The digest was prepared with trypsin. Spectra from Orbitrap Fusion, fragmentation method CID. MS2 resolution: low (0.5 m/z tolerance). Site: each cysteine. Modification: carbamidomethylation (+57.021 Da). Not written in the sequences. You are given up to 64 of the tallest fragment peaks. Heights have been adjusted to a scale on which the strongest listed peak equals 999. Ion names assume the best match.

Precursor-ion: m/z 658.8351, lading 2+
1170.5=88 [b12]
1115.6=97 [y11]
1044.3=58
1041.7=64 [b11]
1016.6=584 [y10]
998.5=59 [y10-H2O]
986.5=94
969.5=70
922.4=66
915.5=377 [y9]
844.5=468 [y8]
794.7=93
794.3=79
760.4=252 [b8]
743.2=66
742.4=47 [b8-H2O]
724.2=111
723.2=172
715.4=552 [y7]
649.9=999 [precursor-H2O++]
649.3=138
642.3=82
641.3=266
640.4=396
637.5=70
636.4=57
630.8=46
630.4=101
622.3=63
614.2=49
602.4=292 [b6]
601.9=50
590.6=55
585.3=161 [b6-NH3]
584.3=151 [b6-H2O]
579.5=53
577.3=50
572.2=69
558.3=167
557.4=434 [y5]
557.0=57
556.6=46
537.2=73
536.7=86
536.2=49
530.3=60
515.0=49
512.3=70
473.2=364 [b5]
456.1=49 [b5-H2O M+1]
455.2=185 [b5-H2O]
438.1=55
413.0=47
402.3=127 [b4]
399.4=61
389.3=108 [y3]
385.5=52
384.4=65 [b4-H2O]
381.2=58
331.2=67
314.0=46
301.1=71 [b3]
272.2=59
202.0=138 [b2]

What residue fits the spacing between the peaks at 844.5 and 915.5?
Observed 71.0, residue mass 71.0, matched to alanine (A).

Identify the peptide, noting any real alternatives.
SNVTAEGTPALEK
Match probability: 99%